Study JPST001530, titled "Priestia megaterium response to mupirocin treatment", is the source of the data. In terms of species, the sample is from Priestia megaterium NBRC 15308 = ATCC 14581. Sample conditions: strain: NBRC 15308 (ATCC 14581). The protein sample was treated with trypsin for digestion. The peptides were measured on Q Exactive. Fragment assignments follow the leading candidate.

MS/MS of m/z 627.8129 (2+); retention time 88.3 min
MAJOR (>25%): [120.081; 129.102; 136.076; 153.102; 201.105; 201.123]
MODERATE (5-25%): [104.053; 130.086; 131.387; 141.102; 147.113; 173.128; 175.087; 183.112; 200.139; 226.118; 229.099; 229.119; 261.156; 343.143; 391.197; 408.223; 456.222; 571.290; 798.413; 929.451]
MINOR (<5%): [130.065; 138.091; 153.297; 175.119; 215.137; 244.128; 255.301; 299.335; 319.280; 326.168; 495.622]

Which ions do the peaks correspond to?
147.11	y1
261.16	y2
408.22	y3
571.29	y4
798.41	y6
929.45	y7
229.12	b2
326.17	b3
129.10	y1-H2O
130.09	y1-NH3
244.13	y2-NH3
391.20	y3-NH3
201.12	a2
201.11	internal-PM-CO
229.10	internal-PM
343.14	internal-PMN
104.05	imm(M)
120.08	imm(F)
136.08	imm(Y)

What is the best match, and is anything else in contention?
{"DLPMNLYFNK": "99%"}

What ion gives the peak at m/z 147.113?
Assignment for m/z 147.113: y1, i.e. the last residue (K), charge 1+.

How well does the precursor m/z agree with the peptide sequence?
Referenced to the computed m/z of 627.8130, the error is -0.2 ppm.

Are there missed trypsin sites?
No missed cleavages.